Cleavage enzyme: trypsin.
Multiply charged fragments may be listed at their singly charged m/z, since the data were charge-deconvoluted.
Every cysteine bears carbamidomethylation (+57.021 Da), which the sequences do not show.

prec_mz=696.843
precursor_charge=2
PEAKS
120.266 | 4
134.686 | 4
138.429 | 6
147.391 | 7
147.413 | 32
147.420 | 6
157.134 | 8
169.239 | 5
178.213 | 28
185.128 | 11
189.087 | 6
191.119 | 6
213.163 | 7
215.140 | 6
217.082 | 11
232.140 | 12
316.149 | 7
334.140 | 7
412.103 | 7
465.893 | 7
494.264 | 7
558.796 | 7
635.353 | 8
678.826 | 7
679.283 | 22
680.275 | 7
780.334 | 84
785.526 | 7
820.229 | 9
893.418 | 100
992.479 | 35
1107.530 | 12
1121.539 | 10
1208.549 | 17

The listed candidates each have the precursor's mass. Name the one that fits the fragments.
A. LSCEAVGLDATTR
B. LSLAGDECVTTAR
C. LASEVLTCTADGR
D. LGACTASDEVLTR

Option C.

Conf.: 99%
Peak annotations:
157.134 → a2
185.128 → b2
189.087 → SE-CO internal
215.140 → LT internal
217.082 → SE internal
232.140 → y2
316.149 → SEV internal
679.283 → y6
780.334 → y7
893.418 → y8
992.479 → y9
1121.539 → y10
1208.549 → y11